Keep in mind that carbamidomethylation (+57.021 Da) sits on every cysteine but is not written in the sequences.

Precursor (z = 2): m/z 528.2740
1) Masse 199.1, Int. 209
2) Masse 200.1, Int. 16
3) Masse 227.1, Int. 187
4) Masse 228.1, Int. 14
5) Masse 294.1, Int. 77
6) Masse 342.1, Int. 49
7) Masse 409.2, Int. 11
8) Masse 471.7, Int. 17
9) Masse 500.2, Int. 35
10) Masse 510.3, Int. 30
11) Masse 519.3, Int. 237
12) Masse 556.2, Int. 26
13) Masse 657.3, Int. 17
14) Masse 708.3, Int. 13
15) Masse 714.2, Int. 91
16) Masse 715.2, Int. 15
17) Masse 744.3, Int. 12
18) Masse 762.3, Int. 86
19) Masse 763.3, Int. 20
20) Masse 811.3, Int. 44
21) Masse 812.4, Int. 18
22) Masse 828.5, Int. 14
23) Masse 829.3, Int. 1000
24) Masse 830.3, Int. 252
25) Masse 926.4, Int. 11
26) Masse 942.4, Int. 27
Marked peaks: 199.1 a2 | 227.1 b2 | 294.1 y2 | 342.1 b3 | 409.2 y3 | 500.2 b5 | 519.3 precursor-H2O²⁺ | 556.2 y4 | 714.2 y6 | 715.2 y6 isotope | 762.3 b7 | 763.3 b7 isotope | 811.3 y7-H2O | 812.4 y7-H2O isotope | 829.3 y7 | 830.3 y7 isotope | 942.4 y8
Peptide matches:
  IIDGTFDFK [99%]
Monoisotopic mass: 1054.5335 Da
Error: -0.1 ppm
Matched intensity: 94%
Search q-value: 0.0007

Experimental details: Recorded for this sample: run type: standard; material: synthetic tryptic peptide pool. The spectra come from Orbitrap Fusion ETD, and fragmentation was by CID. Fragment tolerance: 0.5 m/z. Material: synthetic peptides.